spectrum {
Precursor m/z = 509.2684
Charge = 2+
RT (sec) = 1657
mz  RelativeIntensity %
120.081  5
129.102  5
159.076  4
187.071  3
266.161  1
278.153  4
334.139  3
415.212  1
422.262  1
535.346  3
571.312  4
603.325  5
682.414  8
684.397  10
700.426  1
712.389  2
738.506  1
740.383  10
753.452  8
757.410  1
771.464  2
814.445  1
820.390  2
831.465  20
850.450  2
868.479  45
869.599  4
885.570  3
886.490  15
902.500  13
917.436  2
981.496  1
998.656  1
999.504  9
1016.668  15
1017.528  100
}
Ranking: {"DAFLRHKM": "99%"}
Order not shown by the fragments: none
Assignments:
| m/z | ion |
|---|---|
| 1017.53 | prec |
| 868.48 | b7 |
| 831.47 | y6 |
| 902.50 | y7 |
| 740.38 | b6 |
| 684.40 | y5 |
| 603.33 | b5 |
| 120.08 | immonium F |
| 571.31 | y4 |
| 159.08 | a2 |
| 278.15 | y2 |
| 535.35 | internal LRHK |
| 334.14 | b3 |
| 187.07 | b2 |
| 712.39 | a6 |
| 814.45 | y6-NH3 |
| 415.21 | y3 |
| 422.26 | internal RHK |
| 266.16 | internal HK |

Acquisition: The analysed material came from Homo sapiens. The sample: strain: C8166; material: T cell line cells; treatment: uninfected; extract: HLA class I-bound peptides (W6/32 immunoprecipitation). These are peptides measured without any protease digest. Analysis was carried out on Orbitrap Fusion Lumos.